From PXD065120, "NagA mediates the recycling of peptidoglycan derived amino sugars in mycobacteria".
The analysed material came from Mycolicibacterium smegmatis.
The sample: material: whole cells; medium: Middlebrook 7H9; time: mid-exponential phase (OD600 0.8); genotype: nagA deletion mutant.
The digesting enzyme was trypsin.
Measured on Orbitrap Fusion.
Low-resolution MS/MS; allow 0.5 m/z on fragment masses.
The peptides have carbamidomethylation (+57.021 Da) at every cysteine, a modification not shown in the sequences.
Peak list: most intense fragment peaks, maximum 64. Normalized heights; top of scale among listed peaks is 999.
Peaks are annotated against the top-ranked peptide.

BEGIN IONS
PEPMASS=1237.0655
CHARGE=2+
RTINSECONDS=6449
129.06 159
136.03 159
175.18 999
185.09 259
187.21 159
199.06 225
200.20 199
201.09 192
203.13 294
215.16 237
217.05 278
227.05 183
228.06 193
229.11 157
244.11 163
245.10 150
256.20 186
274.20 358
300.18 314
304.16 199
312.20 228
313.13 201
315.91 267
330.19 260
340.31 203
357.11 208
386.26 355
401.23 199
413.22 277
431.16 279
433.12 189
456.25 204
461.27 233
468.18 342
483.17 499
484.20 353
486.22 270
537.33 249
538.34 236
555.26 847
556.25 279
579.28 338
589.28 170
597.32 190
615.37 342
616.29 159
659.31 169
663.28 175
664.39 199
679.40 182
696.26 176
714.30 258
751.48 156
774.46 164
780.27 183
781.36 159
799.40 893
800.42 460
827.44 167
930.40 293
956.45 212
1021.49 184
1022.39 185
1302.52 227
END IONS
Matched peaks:
y1 +R 175.18
y5 555.26
y7 +PF 799.40
y8 +M 930.40
y17++ 956.45
b2 +LD 229.11
b3 +T 330.19
b4 +T 431.16
b7 +MAF 780.27
b3-H2O 312.20
b4-H2O 413.22
b6-H2O 615.37
y5 M+1 556.25
b6-H2O M+1 616.29
y7 M+1 800.42
Rank 1: LDTTMAFTPFSEAMMPFPPADR
Confidence in the match: good
Elemental formula: C111H165N25O33S3
Calculated monoisotopic mass: 2472.1164 Da
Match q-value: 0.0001
Source protein: Amidohydrolase 2 (MSMEI_0612, I7FDU9)
Species: Mycolicibacterium smegmatis
Precursor neutral mass: 2472.116 Da
Residues the ladder does not order: L1-D2, A6-F7, T8-M14, P16-F17, P18-D21